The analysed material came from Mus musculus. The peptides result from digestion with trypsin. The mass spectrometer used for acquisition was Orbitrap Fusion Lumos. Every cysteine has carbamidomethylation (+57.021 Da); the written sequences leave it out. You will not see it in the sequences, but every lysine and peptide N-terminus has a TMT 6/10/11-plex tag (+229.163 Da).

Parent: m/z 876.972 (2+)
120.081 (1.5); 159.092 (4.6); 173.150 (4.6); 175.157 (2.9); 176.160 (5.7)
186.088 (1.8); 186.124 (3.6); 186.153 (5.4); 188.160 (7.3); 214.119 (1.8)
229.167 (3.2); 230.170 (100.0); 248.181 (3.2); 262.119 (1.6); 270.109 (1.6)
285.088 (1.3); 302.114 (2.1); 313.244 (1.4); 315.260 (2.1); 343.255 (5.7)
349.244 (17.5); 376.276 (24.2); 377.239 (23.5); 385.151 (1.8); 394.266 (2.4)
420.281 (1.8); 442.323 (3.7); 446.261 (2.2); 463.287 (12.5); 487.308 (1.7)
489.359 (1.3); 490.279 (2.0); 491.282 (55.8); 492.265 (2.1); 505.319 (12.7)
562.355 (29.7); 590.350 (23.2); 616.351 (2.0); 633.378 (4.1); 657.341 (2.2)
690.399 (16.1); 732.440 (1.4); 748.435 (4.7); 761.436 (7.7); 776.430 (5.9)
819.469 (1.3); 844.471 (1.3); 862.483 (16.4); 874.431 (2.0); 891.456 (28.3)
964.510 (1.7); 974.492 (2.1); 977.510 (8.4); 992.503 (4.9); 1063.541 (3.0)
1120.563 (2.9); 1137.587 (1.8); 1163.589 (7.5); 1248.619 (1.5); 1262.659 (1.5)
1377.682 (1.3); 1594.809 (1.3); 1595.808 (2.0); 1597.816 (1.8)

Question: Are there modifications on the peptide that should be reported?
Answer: No reportable modification.

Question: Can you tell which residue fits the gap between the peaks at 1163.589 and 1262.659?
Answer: A difference of 99.070 is observed; it matches valine (V), residue mass 99.068.

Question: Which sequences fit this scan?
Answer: FNVWDTAGQEK
Chance of being right: 0.99
Competing matches: none found

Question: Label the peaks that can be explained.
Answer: 376.276 -> y1 +K, 505.319 -> y2 +E, 633.378 -> y3 +Q, 690.399 -> y4 +G, 761.436 -> y5 +A, 862.483 -> y6 +T, 977.510 -> y7 +D, 1163.589 -> y8 +W, 1262.659 -> y9 +V, 377.239 -> b1 +F, 491.282 -> b2 +N, 590.350 -> b3 +V, 776.430 -> b4 +W, 891.456 -> b5 +D, 992.503 -> b6 +T, 1063.541 -> b7 +A, 1120.563 -> b8 +G, 1248.619 -> b9 +Q, 487.308 -> y2-H2O, 616.351 -> y3-NH3, 844.471 -> y6-H2O, 874.431 -> b5-NH3, 974.492 -> b6-H2O, 349.244 -> a1, 463.287 -> a2, 562.355 -> a3, 748.435 -> a4, 964.510 -> a6, 186.088 -> int(GQ), 186.124 -> int(NV-CO), 214.119 -> int(NV), 302.114 -> int(WD), 120.081 -> Imm-F, 159.092 -> Imm-W, 230.170 -> tag ion

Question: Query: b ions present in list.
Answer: b1, b2, b3, b4, b5, b6, b7, b8 and b9.

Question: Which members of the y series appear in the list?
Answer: y1, y2, y3, y4, y5, y6, y7, y8 and y9.

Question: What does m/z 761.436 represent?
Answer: Peak at m/z 761.436, assigned y5: the last 5 residues (AGQEK), charge 1+.

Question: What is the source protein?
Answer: GTP-binding nuclear protein Ran, testis-specific isoform (Rasl2-9, Q61820), residues 61 to 71; the same sequence is also encoded elsewhere (other genes: 2).